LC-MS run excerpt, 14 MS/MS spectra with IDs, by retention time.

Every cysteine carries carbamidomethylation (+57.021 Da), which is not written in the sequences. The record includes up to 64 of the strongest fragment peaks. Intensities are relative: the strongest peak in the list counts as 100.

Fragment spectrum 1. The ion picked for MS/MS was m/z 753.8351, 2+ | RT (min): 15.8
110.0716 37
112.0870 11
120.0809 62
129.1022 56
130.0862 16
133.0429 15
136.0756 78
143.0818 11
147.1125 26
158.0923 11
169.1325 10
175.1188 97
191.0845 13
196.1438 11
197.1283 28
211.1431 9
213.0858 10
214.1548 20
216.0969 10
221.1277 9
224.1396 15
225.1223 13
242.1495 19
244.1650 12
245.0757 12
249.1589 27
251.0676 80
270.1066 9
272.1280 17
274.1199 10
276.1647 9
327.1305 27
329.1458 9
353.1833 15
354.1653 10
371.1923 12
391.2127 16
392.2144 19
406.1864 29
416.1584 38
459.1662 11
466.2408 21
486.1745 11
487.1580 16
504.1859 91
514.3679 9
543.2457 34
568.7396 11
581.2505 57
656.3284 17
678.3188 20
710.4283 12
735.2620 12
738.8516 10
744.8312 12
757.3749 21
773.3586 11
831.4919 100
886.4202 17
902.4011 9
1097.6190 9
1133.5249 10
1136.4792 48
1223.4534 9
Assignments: 175.12 y1 +R, 466.24 y4 +GSF, 678.32 y6 +PD, 1136.48 y10, 568.74 y10++, 242.15 b2 +QL, 371.19 b3 +E, 158.09 y1-NH3, 391.21 y3-H2O, 224.14 b2-H2O, 225.12 b2-NH3, 353.18 b3-H2O, 354.17 b3-NH3, 214.15 a2, 744.83 p-H2O++, 270.11 internal PDG, 327.13 internal NPD, 459.17 internal PSCN, 487.16 internal CNPD, 112.09 immonium R-NH3, 120.08 immonium F, 133.04 immonium C(cam)
Shortlist:
- QLEPSCNPDGSFR: high, 90%

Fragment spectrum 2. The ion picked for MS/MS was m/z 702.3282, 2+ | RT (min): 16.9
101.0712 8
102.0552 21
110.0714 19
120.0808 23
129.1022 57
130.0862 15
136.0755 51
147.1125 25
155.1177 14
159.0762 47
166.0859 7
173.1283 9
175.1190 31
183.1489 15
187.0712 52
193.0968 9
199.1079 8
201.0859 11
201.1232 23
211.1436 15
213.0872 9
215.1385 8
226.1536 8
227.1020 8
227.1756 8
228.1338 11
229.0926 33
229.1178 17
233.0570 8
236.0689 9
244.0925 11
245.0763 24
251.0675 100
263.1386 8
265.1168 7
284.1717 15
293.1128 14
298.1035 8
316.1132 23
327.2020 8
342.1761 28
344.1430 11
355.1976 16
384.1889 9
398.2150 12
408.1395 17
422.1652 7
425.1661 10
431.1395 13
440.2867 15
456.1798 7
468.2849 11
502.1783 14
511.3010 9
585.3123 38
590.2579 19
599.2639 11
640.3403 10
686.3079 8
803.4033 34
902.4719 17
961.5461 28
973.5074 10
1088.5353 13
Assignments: 147.11 y1 +K, 284.17 y2 +H, 398.22 y3 +N, 511.30 y4 +L, 640.34 y5 +E, 803.40 y6 +Y, 902.47 y7 +V, 973.51 y8 +A, 1088.54 y9 +D, 187.07 b2 +DA, 316.11 b3 +E, 431.14 b4 +D, 502.18 b5 +A, 129.10 y1-H2O, 130.09 y1-NH3, 298.10 b3-H2O, 159.08 a2, 102.06 immonium E, 110.07 immonium H, 136.08 immonium Y
Shortlist:
- DAEDAVYELNHK: very high, 99%

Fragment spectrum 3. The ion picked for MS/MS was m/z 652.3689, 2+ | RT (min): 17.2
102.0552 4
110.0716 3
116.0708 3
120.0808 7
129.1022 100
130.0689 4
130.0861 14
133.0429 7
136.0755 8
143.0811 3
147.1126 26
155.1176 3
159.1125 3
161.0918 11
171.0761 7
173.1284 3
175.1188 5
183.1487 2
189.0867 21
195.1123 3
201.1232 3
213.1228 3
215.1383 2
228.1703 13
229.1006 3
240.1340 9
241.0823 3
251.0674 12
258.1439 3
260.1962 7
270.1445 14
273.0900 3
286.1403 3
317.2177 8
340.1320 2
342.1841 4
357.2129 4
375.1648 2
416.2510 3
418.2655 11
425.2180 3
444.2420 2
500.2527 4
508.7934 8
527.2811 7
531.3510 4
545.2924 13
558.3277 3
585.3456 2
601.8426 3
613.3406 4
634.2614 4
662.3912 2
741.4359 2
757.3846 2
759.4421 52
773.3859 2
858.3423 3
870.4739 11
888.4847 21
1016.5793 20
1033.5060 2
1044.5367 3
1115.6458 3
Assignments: 147.11 y1 +K, 260.20 y2 +I, 317.22 y3 +G, 418.27 y4 +T, 531.35 y5 +L, 662.39 y6 +M, 759.44 y7 +P, 888.48 y8 +E, 1016.58 y9 +K, 508.79 y9++, 1115.65 y10 +V, 558.33 y10++, 601.84 y11++ +S, 189.09 b2 +TS, 416.25 b4 +VK, 545.29 b5 +E, 773.39 b7 +PM, 1044.54 b10 +LTG, 129.10 y1-H2O, 130.09 y1-NH3, 741.44 y7-H2O, 870.47 y8-H2O, 171.08 b2-H2O, 270.14 b3-H2O, 527.28 b5-H2O, 161.09 a2, 215.14 internal LT, 228.17 internal VK, 229.10 internal PM, 240.13 internal KE-H2O, 258.14 internal KE, 342.18 internal PML, 357.21 internal VKE, 444.24 internal SVKE, 500.25 internal PMLTG, 613.34 internal PMLTGI, 102.06 immonium E
Shortlist:
- TSVKEPMLTGIK: very high, 99%

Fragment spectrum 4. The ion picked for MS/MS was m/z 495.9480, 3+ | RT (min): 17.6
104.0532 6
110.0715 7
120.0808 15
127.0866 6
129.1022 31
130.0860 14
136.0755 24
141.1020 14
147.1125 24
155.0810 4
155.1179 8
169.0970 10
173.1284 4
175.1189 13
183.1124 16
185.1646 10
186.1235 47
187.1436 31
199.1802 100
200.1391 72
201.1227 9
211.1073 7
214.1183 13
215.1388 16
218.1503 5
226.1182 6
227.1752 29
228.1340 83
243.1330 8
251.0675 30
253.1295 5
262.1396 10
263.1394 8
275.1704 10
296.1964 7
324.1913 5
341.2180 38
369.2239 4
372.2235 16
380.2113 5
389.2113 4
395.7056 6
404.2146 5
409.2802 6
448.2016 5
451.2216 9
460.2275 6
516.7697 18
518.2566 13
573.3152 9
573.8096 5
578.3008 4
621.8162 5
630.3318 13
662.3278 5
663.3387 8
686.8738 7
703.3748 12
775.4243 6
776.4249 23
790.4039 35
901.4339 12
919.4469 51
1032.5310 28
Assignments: 147.11 y1 +K, 218.15 y2 +A, 275.17 y3 +G, 404.21 y4 +E, 518.26 y5 +N, 703.37 y7 +GK, 790.40 y8 +S, 395.71 y8++, 919.45 y9 +E, 460.23 y9++, 1032.53 y10 +I, 516.77 y10++, 573.32 y11++ +L, 630.33 y12++ +N, 686.87 y13++ +L, 227.18 b2 +IL, 341.22 b3 +N, 129.10 y1-H2O, 130.09 y1-NH3, 200.14 y2-H2O, 201.12 y2-NH3, 901.43 y9-H2O, 451.22 y9-H2O++, 621.82 y12-NH3++, 324.19 b3-NH3, 199.18 a2, 186.12 internal GK, 215.14 internal IE-CO, 228.13 internal LN, 243.13 internal IE
Shortlist:
- ILNLIESGKNEGAK: very high, 99%

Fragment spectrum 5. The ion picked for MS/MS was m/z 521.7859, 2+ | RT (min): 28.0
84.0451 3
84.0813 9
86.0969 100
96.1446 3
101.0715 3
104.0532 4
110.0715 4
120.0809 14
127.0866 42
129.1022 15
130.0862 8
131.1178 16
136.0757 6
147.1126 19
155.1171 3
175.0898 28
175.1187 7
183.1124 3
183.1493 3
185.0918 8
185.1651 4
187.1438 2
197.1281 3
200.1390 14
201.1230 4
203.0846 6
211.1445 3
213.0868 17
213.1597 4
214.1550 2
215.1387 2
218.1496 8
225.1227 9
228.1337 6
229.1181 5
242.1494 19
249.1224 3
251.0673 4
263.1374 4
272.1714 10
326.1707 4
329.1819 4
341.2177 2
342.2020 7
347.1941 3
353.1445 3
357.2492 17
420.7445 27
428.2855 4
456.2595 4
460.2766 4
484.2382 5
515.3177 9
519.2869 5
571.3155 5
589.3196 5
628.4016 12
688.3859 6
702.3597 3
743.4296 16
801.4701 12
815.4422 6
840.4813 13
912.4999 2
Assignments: 147.11 y1 +K, 357.25 y3 +PI, 428.29 y4 +A, 515.32 y5 +S, 628.40 y6 +L, 743.43 y7 +D, 840.48 y8 +P, 420.74 y8++, 203.08 b2 +AM, 129.10 y1-H2O, 130.09 y1-NH3, 175.09 a2, 183.11 internal LS-H2O, 183.15 internal PI-CO, 185.09 internal PD-CO, 201.12 internal LS, 211.14 internal PI, 213.09 internal PD, 229.12 internal DL, 326.17 internal PDL, 484.24 internal PDLSA, 84.08 immonium K-NH3, 86.10 immonium L/I, 104.05 immonium M
Shortlist:
- AMPDLSAPIK: very high, 99%

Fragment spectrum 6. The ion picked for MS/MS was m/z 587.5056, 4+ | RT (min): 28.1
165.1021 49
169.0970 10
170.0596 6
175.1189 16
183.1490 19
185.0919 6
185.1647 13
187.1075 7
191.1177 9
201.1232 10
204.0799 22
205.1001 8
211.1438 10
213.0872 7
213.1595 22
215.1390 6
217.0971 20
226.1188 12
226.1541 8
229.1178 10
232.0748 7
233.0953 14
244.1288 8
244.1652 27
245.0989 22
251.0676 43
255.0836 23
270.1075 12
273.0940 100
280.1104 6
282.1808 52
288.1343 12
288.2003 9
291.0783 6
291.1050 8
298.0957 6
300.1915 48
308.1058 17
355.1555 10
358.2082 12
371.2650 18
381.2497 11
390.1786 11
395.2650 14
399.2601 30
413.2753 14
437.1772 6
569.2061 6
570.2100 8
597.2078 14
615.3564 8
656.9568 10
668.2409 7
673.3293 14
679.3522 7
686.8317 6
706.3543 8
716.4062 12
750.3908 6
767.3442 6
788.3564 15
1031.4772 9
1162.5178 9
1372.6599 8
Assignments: 244.17 y2 +PK, 358.21 y3 +N, 244.13 y4++ +E, 673.33 y5 +W, 788.36 y6 +D, 1031.48 y8 +DK, 1162.52 y9 +M, 1372.66 y11 +PI, 686.83 y11++, 656.96 y16+++, 308.11 b2 +FC, 226.15 y2-H2O, 280.11 a2
Shortlist:
- FCAPSDHCPIMDKDWENPK: high, 90%

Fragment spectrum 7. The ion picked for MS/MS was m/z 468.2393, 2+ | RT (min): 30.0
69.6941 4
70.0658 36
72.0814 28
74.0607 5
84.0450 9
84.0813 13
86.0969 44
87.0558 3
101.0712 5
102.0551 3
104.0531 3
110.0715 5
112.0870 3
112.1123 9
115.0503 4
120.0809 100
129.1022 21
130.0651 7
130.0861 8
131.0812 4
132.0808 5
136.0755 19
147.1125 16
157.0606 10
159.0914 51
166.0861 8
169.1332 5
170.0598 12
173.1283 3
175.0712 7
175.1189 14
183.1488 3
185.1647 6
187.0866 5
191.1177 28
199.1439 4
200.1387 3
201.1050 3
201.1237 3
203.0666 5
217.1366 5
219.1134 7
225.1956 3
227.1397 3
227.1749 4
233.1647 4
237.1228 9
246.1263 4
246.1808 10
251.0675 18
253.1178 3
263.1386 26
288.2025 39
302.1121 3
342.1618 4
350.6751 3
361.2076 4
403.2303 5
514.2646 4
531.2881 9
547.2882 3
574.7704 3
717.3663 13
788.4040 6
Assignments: 175.12 y1 +R, 288.20 y2 +I, 403.23 y3 +D, 531.29 y4 +Q, 717.37 y5 +W, 788.40 y6 +A, 219.11 b2 +FA, 514.26 y4-NH3, 350.68 y5-NH3++, 201.11 b2-H2O, 191.12 a2, 84.05 immonium Q-NH3, 86.10 immonium L/I, 101.07 immonium Q, 112.09 immonium R-NH3, 120.08 immonium F, 159.09 immonium W
Shortlist:
- FAWQDIR: very high, 99%

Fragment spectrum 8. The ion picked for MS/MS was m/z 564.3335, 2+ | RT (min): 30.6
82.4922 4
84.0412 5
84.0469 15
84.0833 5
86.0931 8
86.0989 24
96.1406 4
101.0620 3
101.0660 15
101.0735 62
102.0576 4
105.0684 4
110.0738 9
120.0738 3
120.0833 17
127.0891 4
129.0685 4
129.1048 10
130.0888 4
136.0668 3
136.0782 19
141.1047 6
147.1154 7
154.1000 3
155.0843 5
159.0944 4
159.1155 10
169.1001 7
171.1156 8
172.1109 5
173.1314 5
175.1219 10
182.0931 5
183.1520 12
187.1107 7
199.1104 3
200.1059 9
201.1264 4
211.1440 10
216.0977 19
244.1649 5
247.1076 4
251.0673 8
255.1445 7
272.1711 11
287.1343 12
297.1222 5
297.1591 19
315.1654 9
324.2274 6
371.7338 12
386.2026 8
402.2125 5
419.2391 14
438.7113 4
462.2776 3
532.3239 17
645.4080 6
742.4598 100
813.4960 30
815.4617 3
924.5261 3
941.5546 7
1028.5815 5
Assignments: 272.17 y2 +PR, 419.24 y3 +F, 532.32 y4 +I, 645.41 y5 +I, 742.46 y6 +P, 371.73 y6++, 813.50 y7 +A, 941.55 y8 +Q, 1028.58 y9 +S, 315.17 b3 +VSQ, 386.20 b4 +A, 255.14 y2-NH3, 402.21 y3-NH3, 924.53 y8-NH3, 211.14 internal PI, 216.10 internal SQ, 287.13 internal SQA, 324.23 internal PII
Shortlist:
- VSQAPIIFPR: very high, 99%

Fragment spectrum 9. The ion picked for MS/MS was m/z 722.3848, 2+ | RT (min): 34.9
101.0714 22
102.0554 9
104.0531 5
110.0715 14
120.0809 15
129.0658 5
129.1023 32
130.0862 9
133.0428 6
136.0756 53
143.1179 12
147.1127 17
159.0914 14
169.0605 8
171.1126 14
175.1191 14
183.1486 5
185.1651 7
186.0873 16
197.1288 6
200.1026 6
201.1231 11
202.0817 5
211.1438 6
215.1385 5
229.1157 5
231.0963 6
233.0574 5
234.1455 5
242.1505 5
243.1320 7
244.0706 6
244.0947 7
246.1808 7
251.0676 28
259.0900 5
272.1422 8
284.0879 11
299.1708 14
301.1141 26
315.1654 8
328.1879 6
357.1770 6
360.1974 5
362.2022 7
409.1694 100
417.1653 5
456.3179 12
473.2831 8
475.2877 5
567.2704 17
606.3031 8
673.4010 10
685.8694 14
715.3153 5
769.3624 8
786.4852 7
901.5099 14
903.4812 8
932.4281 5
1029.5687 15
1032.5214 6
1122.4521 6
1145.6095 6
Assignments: 147.11 y1 +K, 234.15 y2 +S, 362.20 y3 +Q, 475.29 y4 +I, 903.48 y8, 1032.52 y9 +E, 1145.61 y10 +L, 171.11 b2 +VA, 299.17 b3 +Q, 129.10 y1-H2O, 130.09 y1-NH3, 143.12 a2, 101.07 immonium Q, 102.06 immonium E
Shortlist:
- VAQLEAEIDIQSK: high, 90%

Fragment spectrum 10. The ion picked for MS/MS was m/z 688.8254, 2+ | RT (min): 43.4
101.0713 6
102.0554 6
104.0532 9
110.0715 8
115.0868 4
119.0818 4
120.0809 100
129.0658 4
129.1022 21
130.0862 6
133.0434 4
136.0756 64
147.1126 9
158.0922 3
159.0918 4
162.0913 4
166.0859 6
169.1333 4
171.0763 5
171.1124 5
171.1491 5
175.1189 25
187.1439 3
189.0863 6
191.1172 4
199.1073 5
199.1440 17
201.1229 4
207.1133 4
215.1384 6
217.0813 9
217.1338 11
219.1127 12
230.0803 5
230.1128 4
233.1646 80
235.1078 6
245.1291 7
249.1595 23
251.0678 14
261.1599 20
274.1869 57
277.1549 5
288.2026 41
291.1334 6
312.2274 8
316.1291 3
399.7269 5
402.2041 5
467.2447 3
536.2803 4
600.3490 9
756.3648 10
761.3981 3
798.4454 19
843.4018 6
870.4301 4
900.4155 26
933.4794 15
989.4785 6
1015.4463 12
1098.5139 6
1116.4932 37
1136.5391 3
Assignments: 175.12 y1 +R, 274.19 y2 +V, 536.28 y4 +FD, 756.36 y6 +GY, 843.40 y7 +S, 900.42 y8 +G, 1015.45 y9 +D, 1116.49 y10 +T, 261.16 b2 +FI, 158.09 y1-NH3, 233.16 a2, 187.14 internal IT-CO, 189.09 internal TD-CO, 215.14 internal IT, 217.08 internal TD, 120.08 immonium F, 136.08 immonium Y
Shortlist:
- FITDGSGYFDVR: very high, 99%

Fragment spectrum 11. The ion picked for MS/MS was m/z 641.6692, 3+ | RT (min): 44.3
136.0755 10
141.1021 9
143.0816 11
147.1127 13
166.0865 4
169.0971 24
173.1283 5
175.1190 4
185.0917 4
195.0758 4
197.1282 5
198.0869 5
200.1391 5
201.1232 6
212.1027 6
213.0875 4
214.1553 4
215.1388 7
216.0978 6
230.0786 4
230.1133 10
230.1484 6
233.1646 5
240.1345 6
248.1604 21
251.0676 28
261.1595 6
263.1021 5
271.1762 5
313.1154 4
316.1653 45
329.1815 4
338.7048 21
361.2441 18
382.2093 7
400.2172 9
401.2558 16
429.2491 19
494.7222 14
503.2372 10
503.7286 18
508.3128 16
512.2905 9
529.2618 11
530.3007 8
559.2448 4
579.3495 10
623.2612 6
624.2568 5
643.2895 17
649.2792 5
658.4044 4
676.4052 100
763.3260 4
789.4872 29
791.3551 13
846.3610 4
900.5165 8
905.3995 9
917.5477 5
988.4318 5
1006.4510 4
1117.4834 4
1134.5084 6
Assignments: 147.11 y1 +K, 248.16 y2 +T, 361.24 y3 +L, 508.31 y4 +F, 579.35 y5 +A, 676.41 y6 +P, 338.70 y6++, 789.49 y7 +L, 917.55 y8 +Q, 143.08 b2 +AA, 271.18 b3 +K, 400.22 b4 +E, 529.26 b5 +E, 791.36 b7 +FD, 905.40 b8 +N, 1006.45 b9 +T, 503.73 b9++, 1134.51 b10 +Q, 230.15 y2-H2O, 900.52 y8-NH3, 382.21 b4-H2O, 988.43 b9-H2O, 494.72 b9-H2O++, 1117.48 b10-NH3, 559.24 b10-NH3++, 141.10 internal PA-CO, 169.10 internal PA, 197.13 internal LT-H2O, 198.09 internal NT-H2O, 200.14 internal AK, 212.10 internal TQ-H2O, 215.14 internal LT, 216.10 internal NT, 230.08 internal DN, 230.11 internal TQ, 233.16 internal FL-CO, 261.16 internal FL, 263.10 internal FD, 316.17 internal PAF, 329.18 internal AKE, 429.25 internal LPAF, 530.30 internal PAFLT
Shortlist:
- AAKEEFDNTQLPAFLTK: very high, 99%

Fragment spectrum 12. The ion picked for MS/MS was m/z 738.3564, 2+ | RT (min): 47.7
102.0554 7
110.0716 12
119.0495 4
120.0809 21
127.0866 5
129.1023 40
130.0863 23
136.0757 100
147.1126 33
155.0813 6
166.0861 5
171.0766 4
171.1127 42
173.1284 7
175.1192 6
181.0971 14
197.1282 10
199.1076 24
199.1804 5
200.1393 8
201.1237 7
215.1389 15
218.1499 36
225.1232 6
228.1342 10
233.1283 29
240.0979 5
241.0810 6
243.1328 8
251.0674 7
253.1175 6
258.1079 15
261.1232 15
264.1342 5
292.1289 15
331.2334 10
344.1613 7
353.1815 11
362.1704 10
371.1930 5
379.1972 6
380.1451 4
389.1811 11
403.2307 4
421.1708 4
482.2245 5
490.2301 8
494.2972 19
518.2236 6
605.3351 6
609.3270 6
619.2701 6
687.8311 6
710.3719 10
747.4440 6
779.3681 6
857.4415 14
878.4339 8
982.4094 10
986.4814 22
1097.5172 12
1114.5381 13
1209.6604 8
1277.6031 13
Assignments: 147.11 y1 +K, 218.15 y2 +A, 331.23 y3 +L, 494.30 y4 +Y, 609.33 y5 +D, 710.37 y6 +T, 857.44 y7 +F, 986.48 y8 +E, 1114.54 y9 +Q, 1277.60 y10 +Y, 687.83 y11++ +P, 199.11 b2 +TP, 362.17 b3 +Y, 490.23 b4 +Q, 619.27 b5 +E, 982.41 b8 +FTD, 129.10 y1-H2O, 130.09 y1-NH3, 200.14 y2-H2O, 201.12 y2-NH3, 1097.52 y9-NH3, 181.10 b2-H2O, 344.16 b3-H2O, 171.11 a2, 233.13 internal PY-CO, 240.10 internal QE-H2O, 258.11 internal QE, 261.12 internal PY, 264.13 internal YQ-CO, 292.13 internal YQ, 380.15 internal TDY, 389.18 internal PYQ, 421.17 internal YQE, 518.22 internal PYQE, 102.06 immonium E, 120.08 immonium F, 136.08 immonium Y
Shortlist:
- TPYQEFTDYLAK: very high, 99%

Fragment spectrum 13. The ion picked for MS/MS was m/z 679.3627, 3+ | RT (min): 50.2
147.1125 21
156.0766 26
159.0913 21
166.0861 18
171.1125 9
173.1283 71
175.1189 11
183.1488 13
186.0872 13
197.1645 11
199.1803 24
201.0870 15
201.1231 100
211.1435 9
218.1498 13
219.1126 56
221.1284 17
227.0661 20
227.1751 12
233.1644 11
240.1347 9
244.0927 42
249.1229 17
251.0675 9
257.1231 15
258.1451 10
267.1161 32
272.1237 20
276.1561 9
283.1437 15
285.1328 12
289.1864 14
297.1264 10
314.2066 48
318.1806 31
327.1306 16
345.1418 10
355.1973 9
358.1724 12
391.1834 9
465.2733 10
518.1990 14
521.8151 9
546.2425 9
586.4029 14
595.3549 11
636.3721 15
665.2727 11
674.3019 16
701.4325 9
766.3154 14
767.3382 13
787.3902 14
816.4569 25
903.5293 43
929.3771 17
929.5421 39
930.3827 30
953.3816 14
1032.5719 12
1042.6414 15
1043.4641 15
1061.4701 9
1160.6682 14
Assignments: 147.11 y1 +K, 218.15 y2 +A, 289.19 y3 +A, 636.37 y6 +TFV, 903.53 y9 +PGI, 1032.57 y10 +E, 1160.67 y11 +K, 244.09 b2 +DQ, 345.14 b3 +T, 201.12 y2-NH3, 227.07 b2-NH3, 327.13 b3-H2O, 272.12 internal AEA, 318.18 internal FVA, 355.20 internal KEP
Shortlist:
- DQTFAEAIKEPGITFVAAK: very high, 99%

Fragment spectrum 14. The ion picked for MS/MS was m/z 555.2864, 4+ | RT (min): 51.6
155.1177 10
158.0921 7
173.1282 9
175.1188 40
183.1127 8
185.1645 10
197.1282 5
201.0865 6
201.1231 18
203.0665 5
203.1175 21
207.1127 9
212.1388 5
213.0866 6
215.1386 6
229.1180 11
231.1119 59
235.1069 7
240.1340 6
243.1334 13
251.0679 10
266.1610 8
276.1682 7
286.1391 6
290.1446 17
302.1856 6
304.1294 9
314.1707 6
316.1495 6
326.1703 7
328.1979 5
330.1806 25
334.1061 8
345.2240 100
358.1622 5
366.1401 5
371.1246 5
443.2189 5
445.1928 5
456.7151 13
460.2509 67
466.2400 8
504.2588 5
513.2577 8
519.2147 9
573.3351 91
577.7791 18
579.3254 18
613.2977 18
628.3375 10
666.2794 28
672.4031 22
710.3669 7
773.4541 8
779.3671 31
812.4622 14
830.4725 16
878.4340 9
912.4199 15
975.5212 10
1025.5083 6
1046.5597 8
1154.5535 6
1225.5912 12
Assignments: 175.12 y1 +R, 345.22 y3 +GL, 460.25 y4 +D, 573.34 y5 +I, 672.40 y6 +V, 773.45 y7 +T, 830.47 y8 +G, 266.16 b2 +KH, 466.24 b4 +EA, 579.33 b5 +I, 710.37 b6 +M, 912.42 b8 +SD, 456.72 b8++, 1025.51 b9 +L, 513.26 b9++, 1154.55 b10 +E, 577.78 b10++, 1225.59 b11 +A, 613.30 b11++, 158.09 y1-NH3, 328.20 y3-NH3, 812.46 y8-H2O, 975.52 y9-H2O, 1046.56 y10-H2O, 173.13 internal TV-CO, 183.11 internal TV-H2O, 201.09 internal EA, 201.12 internal TV, 203.07 internal SD, 207.11 internal AY-CO, 215.14 internal LE-CO, 229.12 internal DL, 235.11 internal AY, 243.13 internal LE, 286.14 internal IDG, 314.17 internal EAI, 316.15 internal SDL, 334.11 internal MSD, 358.16 internal DLE, 445.19 internal SDLE
Shortlist:
- KHEAIMSDLEAYGTVIDGLR: very high, 99%

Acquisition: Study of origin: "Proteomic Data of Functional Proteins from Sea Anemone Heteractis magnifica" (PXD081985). Proteins of the sea anemone Heteractis magnifica tentacle and column were profiled by integrating transcriptome and shotgun proteomics to catalogue venom and functional protein families. This deposit holds tissue proteome runs; the tissues were compared descriptively. Tissue lysed in urea buffer with protease inhibitors, 10 kDa ultrafiltration, TCEP reduction, iodoacetamide alkylation, acetone precipitation, trypsin digestion, C18 desalting; Easy-nanoLC 1200 with Q Exactive Plus, positive mode, HCD data-dependent acquisition. Conditions of this sample: organism: Heteractis magnifica; material: tentacle tissue. Enzyme: trypsin. How were the ions fragmented? By HCD.